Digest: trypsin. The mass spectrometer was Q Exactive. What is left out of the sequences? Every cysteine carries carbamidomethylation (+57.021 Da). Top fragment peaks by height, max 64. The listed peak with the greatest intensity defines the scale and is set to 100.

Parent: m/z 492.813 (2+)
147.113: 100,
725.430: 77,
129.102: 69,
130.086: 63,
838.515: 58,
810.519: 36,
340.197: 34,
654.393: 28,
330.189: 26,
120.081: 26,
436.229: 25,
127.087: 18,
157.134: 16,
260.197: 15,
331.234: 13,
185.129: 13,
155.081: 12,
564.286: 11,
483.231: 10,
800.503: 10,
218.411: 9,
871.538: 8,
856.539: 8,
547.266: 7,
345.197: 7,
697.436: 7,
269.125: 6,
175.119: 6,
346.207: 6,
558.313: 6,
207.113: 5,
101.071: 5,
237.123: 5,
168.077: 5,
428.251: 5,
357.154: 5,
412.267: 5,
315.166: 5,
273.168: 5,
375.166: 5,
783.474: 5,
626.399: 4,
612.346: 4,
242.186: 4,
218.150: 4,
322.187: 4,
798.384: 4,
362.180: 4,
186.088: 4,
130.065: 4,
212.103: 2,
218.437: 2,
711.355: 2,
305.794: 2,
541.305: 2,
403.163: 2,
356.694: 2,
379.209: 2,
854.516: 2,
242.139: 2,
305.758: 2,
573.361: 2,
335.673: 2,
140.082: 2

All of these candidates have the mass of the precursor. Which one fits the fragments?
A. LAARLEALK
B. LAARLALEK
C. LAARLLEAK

The answer is A, LAARLEALK. Ion types: b and y; matched: 11 for A, 7 for B and 8 for C.

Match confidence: very strong, 99%
Labelled peaks:
y1-H2O 129.102
y1-NH3 130.086
y1 147.113
a2 157.134
b2 185.129
y2-H2O 242.186
y2 260.197
y3 331.234
b4 412.267
y5 573.361
a6 626.399
b6 654.393
a7 697.436
b7 725.430
y7-NH3 783.474
y7 800.503
a8 810.519
b8 838.515
y8-NH3 854.516
y8 871.538
Further peaks fit a co-eluting peptide: QGSFQGGFR, 2+, precursor 492.24. Ions: y1 175.119, b2 186.088, y2 322.187, y3 379.209, y4 436.229, y5 564.286, y6 711.355, y7 798.384